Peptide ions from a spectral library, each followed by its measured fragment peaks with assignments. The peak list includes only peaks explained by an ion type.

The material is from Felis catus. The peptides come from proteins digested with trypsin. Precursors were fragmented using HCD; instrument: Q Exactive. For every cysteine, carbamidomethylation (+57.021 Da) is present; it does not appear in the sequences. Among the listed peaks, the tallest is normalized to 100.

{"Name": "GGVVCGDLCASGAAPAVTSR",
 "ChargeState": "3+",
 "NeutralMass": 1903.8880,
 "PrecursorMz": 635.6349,
 "peakList": [[133.043, 15.0, "imm. C(cam)"], [175.119, 21.3, "y1"], [186.124, 5.3, "a3"], [214.118, 27.6, "b3"], [216.097, 4.8, "int. ASG"], [313.186, 13.6, "b4"], [315.682, 33.7, "y6²⁺"], [333.087, 8.7, "int. CGD"], [363.197, 8.4, "y3"], [432.190, 11.1, "int. LCAS"], [460.182, 13.0, "int. DLCA"], [462.270, 8.0, "y4"], [473.214, 4.7, "b5"], [533.305, 12.8, "y5"], [630.357, 100.0, "y6"], [701.396, 15.7, "y7"], [758.345, 6.5, "b8"], [772.434, 6.7, "y8"], [829.459, 16.8, "y9"], [916.489, 12.7, "y10"], [987.515, 5.0, "y11"], [1133.461, 5.5, "b12"]]}
Conf.: confident

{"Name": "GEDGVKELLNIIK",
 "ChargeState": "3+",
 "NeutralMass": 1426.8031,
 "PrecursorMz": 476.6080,
 "peakList": [[102.055, 23.1, "imm. E"], [129.102, 93.0, "y1-H2O"], [130.086, 20.3, "y1-NH3"], [147.113, 40.4, "y1"], [159.076, 100.0, "a2"], [173.056, 2.4, "int. DG"], [187.071, 55.7, "b2"], [199.180, 9.2, "int. LL-CO"], [200.139, 12.3, "int. LN-CO"], [227.175, 2.5, "int. LL"], [228.134, 23.4, "int. LN"], [242.186, 4.9, "y2-H2O"], [260.197, 33.4, "y2"], [272.124, 3.7, "int. DGV"], [302.098, 6.3, "b3"], [341.219, 15.3, "int. LLN"], [371.228, 4.5, "int. KEL"], [373.281, 8.1, "y3"], [454.300, 4.1, "int. LLNI"], [485.820, 13.6, "y8²⁺"], [487.323, 28.5, "y4"], [555.353, 2.5, "y10-NH3²⁺"], [563.861, 14.4, "y10²⁺"], [600.409, 17.7, "y5"], [612.374, 4.6, "y11-H2O²⁺"], [621.375, 26.8, "y11²⁺"], [676.889, 4.4, "y12-H2O²⁺"], [713.493, 12.5, "y6"], [715.327, 8.9, "b7"], [824.519, 5.1, "y7-H2O"], [828.408, 7.4, "b8"], [842.534, 16.8, "y7"], [970.624, 10.4, "y8"]]}
Conf.: confident